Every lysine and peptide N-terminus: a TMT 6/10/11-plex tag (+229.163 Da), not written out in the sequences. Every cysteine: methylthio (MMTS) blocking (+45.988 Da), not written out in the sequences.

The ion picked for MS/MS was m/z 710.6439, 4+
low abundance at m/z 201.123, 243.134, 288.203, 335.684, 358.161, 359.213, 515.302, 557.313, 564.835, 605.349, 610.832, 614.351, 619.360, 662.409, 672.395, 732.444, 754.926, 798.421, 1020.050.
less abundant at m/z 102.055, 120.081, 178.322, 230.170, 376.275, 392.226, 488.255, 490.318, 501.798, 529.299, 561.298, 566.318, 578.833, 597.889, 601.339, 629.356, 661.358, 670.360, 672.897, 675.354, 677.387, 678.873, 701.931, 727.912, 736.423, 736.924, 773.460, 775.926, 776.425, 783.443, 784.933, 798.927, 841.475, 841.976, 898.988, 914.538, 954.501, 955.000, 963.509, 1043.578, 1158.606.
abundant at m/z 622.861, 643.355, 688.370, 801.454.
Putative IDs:
* EEISLLEDLNQ(-17.03)VIENRLENK [possible]
* EEISLLEDLN(-17.03)QVIENRLENK [unlikely]
Localization is not certain.
Observed mass: 2838.546 Da
Fragment assignments for the leading candidate:
376.28  y1
490.32  y2
619.36  y3
732.44  y4
501.80  y6^2
566.32  y7^2
622.86  y8^2
672.40  y9^2
727.91  y10^2
784.93  y11^2
841.48  y12^2
898.99  y13^2
963.51  y14^2
1020.05  y15^2
359.21  b1
488.26  b2
601.34  b3
688.37  b4
801.45  b5
914.54  b6
1043.58  b7
1158.61  b8
557.31  y7-H2O^2
614.35  y8-NH3^2
775.93  y11-H2O^2
776.43  y11-NH3^2
954.50  y14-H2O^2
955.00  y14-NH3^2
670.36  b4-H2O
783.44  b5-H2O
773.46  a5
201.12  int(IS)
243.13  int(EI)
358.16  int(LED)
102.06  imm E
230.17  tag ion
672.90  y9^2+i
841.98  y12^2+i

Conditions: Sample source (organism): Mus musculus. Conditions of this sample: strain: C57BL/6J; material: quadriceps muscle; extract: TiO2 phosphopeptide enrichment (acetyl-lysine flow-through); sex: female; mixed groups: young, aged, aged + Corylin, pooled reference. The proteins had been digested by trypsin. For these measurements the instrument was Orbitrap Fusion Lumos.